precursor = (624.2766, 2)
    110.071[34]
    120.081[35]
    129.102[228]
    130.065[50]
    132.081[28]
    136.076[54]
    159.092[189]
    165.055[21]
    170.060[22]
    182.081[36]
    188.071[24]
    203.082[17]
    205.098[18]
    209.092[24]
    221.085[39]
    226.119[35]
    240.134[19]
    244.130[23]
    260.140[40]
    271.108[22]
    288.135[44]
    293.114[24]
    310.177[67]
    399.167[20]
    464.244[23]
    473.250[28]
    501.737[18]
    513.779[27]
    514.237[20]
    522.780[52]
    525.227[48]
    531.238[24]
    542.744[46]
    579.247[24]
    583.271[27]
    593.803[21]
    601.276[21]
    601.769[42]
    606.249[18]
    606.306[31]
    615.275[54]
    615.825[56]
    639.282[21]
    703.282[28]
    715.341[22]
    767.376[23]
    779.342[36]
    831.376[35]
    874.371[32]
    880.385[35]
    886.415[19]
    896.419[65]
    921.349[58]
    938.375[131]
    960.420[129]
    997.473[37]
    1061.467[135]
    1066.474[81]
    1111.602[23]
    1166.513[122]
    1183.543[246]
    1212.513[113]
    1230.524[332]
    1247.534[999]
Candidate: WTEKM[Oxidation]MDKY (prob. 60%); else WTEKMM[Oxidation]DKY (prob. 40%)
From protein: Mast cell carboxypeptidase A (CPA3, P15088) | Organism: Homo sapiens | Observed mass: 1246.539 Da
Assignments under the best match:
Imm-Y 136.076
Imm-W 159.092
y1 182.081
a2 260.140
b2 288.135
y2 310.177
b3-H2O 399.167
b8-NH3²⁺ 525.227
y8²⁺ 531.238
p-H2O²⁺ 615.275
y5-CH4SO 639.282
y5 703.282
y6-CH4SO 767.376
y6 831.376
y7-CH4SO 896.419
b7-NH3 921.349
b7 938.375
y7 960.420
y8-CH4SO 997.473
y8 1061.467
b8 1066.474

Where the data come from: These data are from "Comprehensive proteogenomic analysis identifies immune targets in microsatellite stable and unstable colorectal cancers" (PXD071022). The sample originates from Homo sapiens. Sample conditions: material: primary tumor tissue (colon); clinical group: colorectal adenocarcinoma; extract: HLA class I peptides (W6/32 immunoprecipitation). The workflow contained no protease digestion step. Tandem mass spectra were obtained on Orbitrap Ascend.